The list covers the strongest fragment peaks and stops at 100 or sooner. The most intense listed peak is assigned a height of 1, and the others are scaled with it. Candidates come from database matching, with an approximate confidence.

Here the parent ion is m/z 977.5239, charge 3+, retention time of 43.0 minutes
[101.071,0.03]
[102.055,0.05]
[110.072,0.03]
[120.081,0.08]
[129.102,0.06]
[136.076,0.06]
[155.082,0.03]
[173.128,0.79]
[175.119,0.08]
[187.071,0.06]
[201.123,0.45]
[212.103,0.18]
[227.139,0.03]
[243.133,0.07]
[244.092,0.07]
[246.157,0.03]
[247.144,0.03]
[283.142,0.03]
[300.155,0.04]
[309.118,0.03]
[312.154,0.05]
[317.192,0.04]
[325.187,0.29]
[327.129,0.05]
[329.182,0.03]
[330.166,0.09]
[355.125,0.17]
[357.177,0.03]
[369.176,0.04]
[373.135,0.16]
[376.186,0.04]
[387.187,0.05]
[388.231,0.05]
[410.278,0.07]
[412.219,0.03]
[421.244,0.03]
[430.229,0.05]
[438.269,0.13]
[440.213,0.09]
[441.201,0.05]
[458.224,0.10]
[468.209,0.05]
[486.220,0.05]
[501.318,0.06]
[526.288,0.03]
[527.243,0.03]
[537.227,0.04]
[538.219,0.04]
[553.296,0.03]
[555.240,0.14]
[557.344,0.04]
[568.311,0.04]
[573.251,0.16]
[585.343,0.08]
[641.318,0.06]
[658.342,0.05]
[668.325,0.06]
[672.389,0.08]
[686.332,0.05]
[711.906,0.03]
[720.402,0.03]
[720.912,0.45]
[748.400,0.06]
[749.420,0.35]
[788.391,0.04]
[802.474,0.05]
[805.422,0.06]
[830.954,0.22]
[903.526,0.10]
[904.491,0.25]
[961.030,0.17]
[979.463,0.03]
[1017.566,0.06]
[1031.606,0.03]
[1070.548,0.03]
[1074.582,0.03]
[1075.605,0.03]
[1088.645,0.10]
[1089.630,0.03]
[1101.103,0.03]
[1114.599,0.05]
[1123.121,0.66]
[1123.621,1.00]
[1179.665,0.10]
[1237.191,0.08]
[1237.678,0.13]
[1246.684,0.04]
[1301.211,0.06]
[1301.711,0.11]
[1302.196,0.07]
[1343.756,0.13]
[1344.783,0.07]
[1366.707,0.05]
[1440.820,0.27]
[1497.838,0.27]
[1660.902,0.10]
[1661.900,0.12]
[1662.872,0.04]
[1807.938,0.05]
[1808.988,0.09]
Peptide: SLEGADLPNLLFYGPPGTGKTSTILAAAR
ID confidence: high, 99%
Other possibilities: none
Molecular formula: C132H212N34O41
Precursor error: -1.7 ppm
Matched intensity: 81%
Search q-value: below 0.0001
Identified fragments:
immonium E 102.055
immonium F 120.081
immonium Y 136.076
internal GP 155.082
a2 173.128
y1 175.119
internal EG 187.071
b2 201.123
internal PN 212.103
internal LE 243.133
internal GAD 244.092
y2 246.157
internal LEG 300.155
b3-H2O 312.154
y3 317.192
internal LPN 325.187
b3 330.166
internal GADL 357.177
b4-H2O 369.176
internal EGAD 373.135
b4 387.187
y4 388.231
a5 430.229
internal LPNL 438.269
b5-H2O 440.213
b5 458.224
y5 501.318
b6-H2O 555.240
b6 573.251
internal PNLLF 585.343
a7 658.342
b7-H2O 668.325
y14^2 672.389
b7 686.332
y15-H2O^2 711.906
y15^2 720.912
internal PNLLFY 748.400
y16^2 749.420
y8 802.474
y17^2 830.954
y9 903.526
y18^2 904.491
y19^2 961.030
y20^2 1017.566
y10 1031.606
y21^2 1074.582
y11 1088.645
y22-NH3^2 1114.599
y22^2 1123.121
y22^2+i 1123.621
y23^2 1179.665
y24^2 1237.191
y26^2 1301.211
y26^2+i 1301.711
y14 1343.756
y15 1440.820
y16 1497.838
y17 1660.902
y17+i 1661.900

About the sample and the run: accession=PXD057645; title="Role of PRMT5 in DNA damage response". The sample was obtained from Homo sapiens. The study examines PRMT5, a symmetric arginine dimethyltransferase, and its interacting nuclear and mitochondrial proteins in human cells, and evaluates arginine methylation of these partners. Cleavage enzyme: trypsin. How were the spectra acquired? On Orbitrap Exploris 240, using HCD.